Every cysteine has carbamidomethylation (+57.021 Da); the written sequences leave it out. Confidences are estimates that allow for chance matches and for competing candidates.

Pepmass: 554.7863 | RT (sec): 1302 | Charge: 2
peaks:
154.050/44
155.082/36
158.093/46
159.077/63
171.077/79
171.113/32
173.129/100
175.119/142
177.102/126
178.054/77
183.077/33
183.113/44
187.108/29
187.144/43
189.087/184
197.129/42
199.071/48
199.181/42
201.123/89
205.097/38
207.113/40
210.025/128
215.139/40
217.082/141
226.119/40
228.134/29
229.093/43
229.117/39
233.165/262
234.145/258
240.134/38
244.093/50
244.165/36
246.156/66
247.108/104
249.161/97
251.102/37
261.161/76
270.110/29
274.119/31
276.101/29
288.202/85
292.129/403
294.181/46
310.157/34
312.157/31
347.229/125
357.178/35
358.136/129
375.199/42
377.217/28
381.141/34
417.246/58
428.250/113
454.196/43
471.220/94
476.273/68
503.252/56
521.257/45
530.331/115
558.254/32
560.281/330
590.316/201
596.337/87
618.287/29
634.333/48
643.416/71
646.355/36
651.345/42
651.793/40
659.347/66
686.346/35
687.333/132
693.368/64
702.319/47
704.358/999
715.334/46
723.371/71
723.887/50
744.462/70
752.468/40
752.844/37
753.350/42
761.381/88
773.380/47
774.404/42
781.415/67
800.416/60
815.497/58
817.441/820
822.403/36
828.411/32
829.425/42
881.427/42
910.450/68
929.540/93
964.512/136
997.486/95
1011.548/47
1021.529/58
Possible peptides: {"SGFLNNELSK": "99%"}
Molecular formula: C48H77N13O17
Calculated mass: 1107.5560 Da
Precursor error: +1.8 ppm
Cleavages seen: 8 of 9
Residues whose order the peaks leave open: S9-K10
Matched peaks: y(6) at 704.358 | y(7) at 817.441 | b(3) at 292.129 | y(2) at 234.145 | y(5) at 590.316 | y(8) at 964.512 | y(6)-NH3 at 687.333 | internal NNE at 358.136 | y(3) at 347.229 | internal LNNE at 471.220 | y(4) at 476.273 | y(7)-NH3 at 800.416 | y(9) at 1021.529 | internal NEL at 357.178 | y(6)-H2O at 686.346 | b(3)-H2O at 274.119

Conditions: The sample originates from Nicotiana benthamiana. Experimental condition: material: leaf; treatment: biotin labelling; extract: streptavidin enrichment of biotinylated proteins. Proteolysis was carried out with trypsin. MS/MS on Q Exactive, fragmentation by HCD.